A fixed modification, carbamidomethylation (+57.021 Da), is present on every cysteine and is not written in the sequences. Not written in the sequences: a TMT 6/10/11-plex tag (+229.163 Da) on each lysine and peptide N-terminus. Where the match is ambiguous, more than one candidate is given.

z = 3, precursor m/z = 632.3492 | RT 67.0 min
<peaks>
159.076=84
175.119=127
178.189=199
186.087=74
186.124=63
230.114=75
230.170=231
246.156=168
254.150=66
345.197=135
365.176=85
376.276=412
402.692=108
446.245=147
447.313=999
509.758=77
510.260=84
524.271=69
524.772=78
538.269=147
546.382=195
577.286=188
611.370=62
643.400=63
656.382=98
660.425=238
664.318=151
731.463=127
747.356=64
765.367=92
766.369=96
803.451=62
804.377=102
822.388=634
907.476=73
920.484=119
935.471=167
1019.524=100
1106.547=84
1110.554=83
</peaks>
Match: DTMSTGLTGAANVAK, very strong
Mods: only the fixed ones
Molecular formula: C74[13C]8H141N19[15N]2O27S
Cleavages seen: 12 of 14
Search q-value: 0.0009
Taxon: Homo sapiens
Peak annotations:
159.076 int. TG
186.087 int. AN
230.114 int. TGA
230.170 intact tag
345.197 b1
376.276 y1
446.245 b2
447.313 y2
546.382 y3
577.286 b3
643.400 y4-NH3
660.425 y4
664.318 b4
731.463 y5
747.356 b5-H2O
765.367 b5
804.377 b6-H2O
822.388 b6
907.476 a7
935.471 b7
Likely also present: DTPLFSEAR, 2+, precursor 632.84. Ions: y1 175.119, y2 246.156, b4 656.382, b5 803.451, y8 920.484, b7 1019.524

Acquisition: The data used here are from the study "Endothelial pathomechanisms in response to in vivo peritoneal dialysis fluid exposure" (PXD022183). The sample was prepared from Homo sapiens. Protein digestion was performed with trypsin. Precursors were fragmented using HCD; instrument: Q Exactive.